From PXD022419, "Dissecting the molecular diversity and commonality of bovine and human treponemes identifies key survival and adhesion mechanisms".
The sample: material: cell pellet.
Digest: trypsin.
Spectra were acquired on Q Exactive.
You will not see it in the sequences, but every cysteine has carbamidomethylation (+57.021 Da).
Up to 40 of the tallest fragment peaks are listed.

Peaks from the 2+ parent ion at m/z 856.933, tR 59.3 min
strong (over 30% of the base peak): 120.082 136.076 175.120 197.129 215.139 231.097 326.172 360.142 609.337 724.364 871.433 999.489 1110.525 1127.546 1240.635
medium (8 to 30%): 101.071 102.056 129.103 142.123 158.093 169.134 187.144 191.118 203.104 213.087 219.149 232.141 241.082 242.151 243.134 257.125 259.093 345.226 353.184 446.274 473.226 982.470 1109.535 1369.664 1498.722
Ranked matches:
1) LTEELQQFDYTLGR - 0.99
Modified residues: none | Calculated monoisotopic mass: 1711.8417 Da | Matched intensity: 92% | Protein match: SpoIIE family protein phosphatase (FUT82_11445, A0A0B7GXX5) | Observed mass: 1711.851 Da
Explained peaks:
175.120  y1
232.141  y2
345.226  y3
446.274  y4
609.337  y5
724.364  y6
871.433  y7
999.489  y8
1127.546  y9
1240.635  y10
1498.722  y12
215.139  b2
473.226  b4
158.093  y1-17
982.470  y8-17
1109.535  y9-18
1110.525  y9-17
197.129  b2-18
326.172  b3-18
187.144  a2
203.104  internal TE-28
213.087  internal TE-18
231.097  internal TE
241.082  internal EE-18
242.151  internal LQ
243.134  internal EL
257.125  internal QQ
259.093  internal EE
360.142  internal TEE
101.071  immonium Q
102.056  immonium E
120.082  immonium F
136.076  immonium Y